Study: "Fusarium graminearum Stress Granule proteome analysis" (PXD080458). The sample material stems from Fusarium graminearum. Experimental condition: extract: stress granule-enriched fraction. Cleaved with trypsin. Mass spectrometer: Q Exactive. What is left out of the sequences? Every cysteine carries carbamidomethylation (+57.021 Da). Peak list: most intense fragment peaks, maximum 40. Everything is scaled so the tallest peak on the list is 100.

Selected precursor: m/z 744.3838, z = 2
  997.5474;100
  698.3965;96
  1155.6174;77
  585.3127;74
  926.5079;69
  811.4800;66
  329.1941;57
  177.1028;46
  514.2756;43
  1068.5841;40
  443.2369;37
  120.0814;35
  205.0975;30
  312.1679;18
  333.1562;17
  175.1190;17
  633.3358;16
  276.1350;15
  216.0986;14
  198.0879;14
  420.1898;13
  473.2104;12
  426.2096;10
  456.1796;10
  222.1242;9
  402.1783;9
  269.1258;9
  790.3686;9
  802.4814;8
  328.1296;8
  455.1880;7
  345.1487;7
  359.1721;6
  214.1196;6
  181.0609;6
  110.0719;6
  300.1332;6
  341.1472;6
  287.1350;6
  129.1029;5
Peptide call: GFQSAADILAANPGR, probability 0.99
Monoisotopic mass: 1486.7528 Da; Explained intensity: 91%; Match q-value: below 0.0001; Protein match: hydroxymethylglutaryl-CoA lyase (FG00638.1, I1RAV0); Protein positions: 121-135; Species: Gibberella zeae; Residues the ladder does not order: G1-F2, P13-G14
Assigned peaks: 175.1190 y1; 329.1941 y3; 443.2369 y4; 514.2756 y5; 585.3127 y6; 698.3965 y7; 811.4800 y8; 926.5079 y9; 997.5474 y10; 1068.5841 y11; 1155.6174 y12; 205.0975 b2; 333.1562 b3; 420.1898 b4; 790.3686 b8; 312.1679 y3-NH3; 426.2096 y4-NH3; 633.3358 y13-H2O^2; 402.1783 b4-H2O; 473.2104 b5-H2O; 177.1028 a2; 198.0879 internal QS-H2O; 216.0986 internal QS; 269.1258 internal NPG; 276.1350 internal FQ; 287.1350 internal QSA; 120.0814 imm(F)